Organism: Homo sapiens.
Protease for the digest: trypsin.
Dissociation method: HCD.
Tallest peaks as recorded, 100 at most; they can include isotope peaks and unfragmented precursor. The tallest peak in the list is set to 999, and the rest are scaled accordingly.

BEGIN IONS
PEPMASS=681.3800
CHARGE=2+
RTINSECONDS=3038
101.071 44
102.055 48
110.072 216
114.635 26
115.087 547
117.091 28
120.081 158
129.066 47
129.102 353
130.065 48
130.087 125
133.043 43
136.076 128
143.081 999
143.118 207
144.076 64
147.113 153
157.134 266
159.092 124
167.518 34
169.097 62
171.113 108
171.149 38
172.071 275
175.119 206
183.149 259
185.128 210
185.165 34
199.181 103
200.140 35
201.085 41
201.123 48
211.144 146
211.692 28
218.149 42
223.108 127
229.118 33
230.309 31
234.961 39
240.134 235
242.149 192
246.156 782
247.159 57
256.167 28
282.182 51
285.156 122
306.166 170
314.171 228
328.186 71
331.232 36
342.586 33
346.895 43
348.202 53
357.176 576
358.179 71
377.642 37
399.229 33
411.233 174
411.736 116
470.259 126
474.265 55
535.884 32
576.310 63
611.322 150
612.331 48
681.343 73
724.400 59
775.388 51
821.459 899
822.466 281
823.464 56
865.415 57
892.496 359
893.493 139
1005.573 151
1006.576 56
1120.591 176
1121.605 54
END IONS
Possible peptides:
#1 [Carbamyl]-VVDLAPLHLDAR (prob. 0.99)
Chemical formula: C60H100N18O18; Error: -0.6 ppm; Intensity explained: 67%; Bonds covered: 10 of 11; Protein match: General transcription factor 3C polypeptide 3 (GTF3C3, Q9Y5Q9); Protein positions: 482-493; Protein's organism: Homo sapiens
Assigned peaks:
  110.072 immonium H
  115.087 a1
  143.081 b1
  157.134 int. LA-CO
  169.097 int. AP
  175.119 y1
  183.149 int. PL-CO
  185.128 int. LA
  201.123 int. DL-CO
  211.144 int. PL
  229.118 int. DL
  242.149 b2
  246.156 y2
  247.159 y2 isotope
  282.182 int. LAP
  328.186 int. VDL
  348.202 int. PLH
  357.176 b3
  358.179 b3 isotope
  411.233 y7++
  411.736 y7++ isotope
  470.259 b4
  474.265 y4
  576.310 int. PLHLD
  611.322 y5
  724.400 y6
  821.459 y7
  822.466 y7 isotope
  823.464 y7 2nd isotope
  892.496 y8
  893.493 y8 isotope
  1005.573 y9
  1006.576 y9 isotope
  1120.591 y10